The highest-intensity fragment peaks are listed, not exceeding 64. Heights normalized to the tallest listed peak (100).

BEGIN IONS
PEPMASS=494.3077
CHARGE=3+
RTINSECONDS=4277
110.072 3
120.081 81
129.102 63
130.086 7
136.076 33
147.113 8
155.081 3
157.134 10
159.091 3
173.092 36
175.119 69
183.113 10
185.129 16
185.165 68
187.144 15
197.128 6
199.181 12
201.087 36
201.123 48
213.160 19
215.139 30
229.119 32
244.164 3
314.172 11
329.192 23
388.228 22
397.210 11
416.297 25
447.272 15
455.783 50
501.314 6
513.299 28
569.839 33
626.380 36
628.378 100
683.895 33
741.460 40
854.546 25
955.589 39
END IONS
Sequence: VLAEITLLPDKIR (prob. 0.99)
Modified residues: none | Chemical formula: C68H121N17O19 | Share of listed intensity explained: 36% | Cleavages seen: 7 of 12 | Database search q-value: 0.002 | Observed mass: 1479.901 Da
Assignments: y1 at 175.119 | a2 at 185.165 | b2 at 213.160 | LAE internal at 314.172 | y3 at 416.297 | y5 at 628.378 | y6 at 741.460 | y7 at 854.546 | y8 at 955.589

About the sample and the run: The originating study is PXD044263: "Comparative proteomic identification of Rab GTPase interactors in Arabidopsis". Sample from Arabidopsis thaliana. Conditions of this sample: strain: Col-0; material: roots; treatment: naphthyl acetic acid; dose: 5 µM; time: 3 days after treatment (17 days growth); medium: 0.3x Murashige and Skoog, 1% sucrose, liquid; extract: anti-GFP co-immunoprecipitation of crosslinked microsomes. For digestion, trypsin was used. The instrument in this experiment was Q Exactive.